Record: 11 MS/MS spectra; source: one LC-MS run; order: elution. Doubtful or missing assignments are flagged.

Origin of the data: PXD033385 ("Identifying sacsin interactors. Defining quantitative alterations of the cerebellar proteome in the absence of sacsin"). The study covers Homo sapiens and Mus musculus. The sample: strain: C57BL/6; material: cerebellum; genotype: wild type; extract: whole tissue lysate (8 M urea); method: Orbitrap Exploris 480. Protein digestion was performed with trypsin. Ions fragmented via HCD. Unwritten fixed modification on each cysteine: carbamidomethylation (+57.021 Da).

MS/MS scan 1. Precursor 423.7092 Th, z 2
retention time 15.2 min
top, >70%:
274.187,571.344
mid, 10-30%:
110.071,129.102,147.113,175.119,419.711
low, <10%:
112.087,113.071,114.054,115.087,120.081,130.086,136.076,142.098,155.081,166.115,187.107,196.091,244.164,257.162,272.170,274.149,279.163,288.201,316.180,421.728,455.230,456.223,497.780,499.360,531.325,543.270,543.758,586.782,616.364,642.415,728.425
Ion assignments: -
Proposed sequence: none found

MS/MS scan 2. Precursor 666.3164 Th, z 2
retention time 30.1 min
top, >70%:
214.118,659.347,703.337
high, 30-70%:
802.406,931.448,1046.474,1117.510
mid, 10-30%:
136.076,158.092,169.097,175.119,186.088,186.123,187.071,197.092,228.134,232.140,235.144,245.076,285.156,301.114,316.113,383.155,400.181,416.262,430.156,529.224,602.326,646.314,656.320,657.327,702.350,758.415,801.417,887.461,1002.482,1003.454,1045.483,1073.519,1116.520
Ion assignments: -
Proposed sequence: unassigned

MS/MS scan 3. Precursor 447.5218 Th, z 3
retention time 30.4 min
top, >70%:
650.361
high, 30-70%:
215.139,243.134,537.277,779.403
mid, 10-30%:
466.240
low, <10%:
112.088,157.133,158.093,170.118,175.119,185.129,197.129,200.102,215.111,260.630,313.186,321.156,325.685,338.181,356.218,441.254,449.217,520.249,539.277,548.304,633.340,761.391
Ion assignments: -
Proposed sequence: no confident match

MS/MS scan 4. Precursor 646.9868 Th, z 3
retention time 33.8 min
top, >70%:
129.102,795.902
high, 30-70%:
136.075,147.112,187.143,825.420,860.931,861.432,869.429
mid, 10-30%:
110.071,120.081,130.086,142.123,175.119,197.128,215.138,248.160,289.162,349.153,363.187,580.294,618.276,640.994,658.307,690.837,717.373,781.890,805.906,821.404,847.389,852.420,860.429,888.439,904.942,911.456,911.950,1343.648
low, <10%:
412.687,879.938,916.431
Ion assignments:
147.112,y1
248.160,y2
690.837,y11^2
795.902,y13^2
888.439,y15^2
349.153,b3
781.890,b13^2
129.102,y1-18
130.086,y1-17
879.938,y15-17^2
136.075,imm. Y
Proposed sequence: YGQPIPRVEYTEEETK, probability 90%

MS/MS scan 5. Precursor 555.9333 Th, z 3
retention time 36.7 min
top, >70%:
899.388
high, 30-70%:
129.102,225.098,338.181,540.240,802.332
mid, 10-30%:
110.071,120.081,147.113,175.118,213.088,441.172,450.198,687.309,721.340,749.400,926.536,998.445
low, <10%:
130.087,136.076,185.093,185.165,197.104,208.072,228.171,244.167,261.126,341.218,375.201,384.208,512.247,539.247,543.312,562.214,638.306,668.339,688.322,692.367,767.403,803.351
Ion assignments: -
Proposed sequence: unassigned

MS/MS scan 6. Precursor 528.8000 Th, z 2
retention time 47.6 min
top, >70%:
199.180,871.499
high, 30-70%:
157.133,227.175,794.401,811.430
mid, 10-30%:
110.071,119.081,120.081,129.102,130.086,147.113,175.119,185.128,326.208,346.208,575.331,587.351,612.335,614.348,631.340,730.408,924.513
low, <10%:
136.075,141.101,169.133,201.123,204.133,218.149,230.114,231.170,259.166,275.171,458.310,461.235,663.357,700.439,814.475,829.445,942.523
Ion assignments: -
Proposed sequence: no reliable match
Part of the spectrum fits: AIGNIELGIR, charge 2, m/z 528.31; its peaks: y1 175.119, b2 185.128, y4 458.310, y5 587.351, y6 700.439, y7 814.475, y8 871.499

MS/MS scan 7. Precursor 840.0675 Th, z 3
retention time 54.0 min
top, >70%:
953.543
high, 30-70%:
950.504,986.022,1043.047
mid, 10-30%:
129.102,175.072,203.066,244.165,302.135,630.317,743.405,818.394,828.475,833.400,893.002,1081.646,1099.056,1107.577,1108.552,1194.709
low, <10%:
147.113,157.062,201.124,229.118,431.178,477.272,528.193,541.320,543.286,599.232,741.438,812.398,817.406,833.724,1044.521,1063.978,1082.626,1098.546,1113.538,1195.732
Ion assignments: -
Proposed sequence: none found
Part of the spectrum fits: SDVENADESSSSILKPLISPAAER, charge 3, m/z 839.09; its peaks: b2 203.066, b3 302.135, b4 431.178, y5 543.286, y6 630.317, y7 743.405, y9 953.543

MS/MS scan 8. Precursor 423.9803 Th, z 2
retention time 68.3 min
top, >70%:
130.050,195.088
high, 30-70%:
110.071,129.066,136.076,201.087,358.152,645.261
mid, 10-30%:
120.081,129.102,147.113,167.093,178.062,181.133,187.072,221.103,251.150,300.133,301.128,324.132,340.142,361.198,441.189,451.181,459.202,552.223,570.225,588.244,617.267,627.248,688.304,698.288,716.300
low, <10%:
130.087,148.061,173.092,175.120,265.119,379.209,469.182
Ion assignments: -
Proposed sequence: none found

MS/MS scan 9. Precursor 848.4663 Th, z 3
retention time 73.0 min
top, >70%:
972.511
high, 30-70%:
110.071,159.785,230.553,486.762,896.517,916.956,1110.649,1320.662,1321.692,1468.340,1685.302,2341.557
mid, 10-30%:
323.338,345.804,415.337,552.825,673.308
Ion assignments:
972.511,y9
486.762,y9^2
1320.662,y12
896.517,b8
1110.649,b10
Proposed sequence: RSELLSPLLTLGQYPWAASLAEK, probability 60%; else another sequence or form, probability 40%

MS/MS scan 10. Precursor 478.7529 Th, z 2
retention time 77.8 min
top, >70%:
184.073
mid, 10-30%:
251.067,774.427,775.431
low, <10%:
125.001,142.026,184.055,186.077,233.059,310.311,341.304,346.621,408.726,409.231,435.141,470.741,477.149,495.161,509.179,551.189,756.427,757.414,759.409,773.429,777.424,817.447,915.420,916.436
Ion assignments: -
Proposed sequence: no reliable match

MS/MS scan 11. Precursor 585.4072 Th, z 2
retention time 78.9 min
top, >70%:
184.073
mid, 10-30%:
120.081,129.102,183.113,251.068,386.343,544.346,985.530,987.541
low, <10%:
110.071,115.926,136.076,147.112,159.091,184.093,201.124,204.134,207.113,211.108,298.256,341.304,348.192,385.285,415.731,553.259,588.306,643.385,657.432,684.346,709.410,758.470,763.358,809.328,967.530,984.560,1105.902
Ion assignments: -
Proposed sequence: unidentified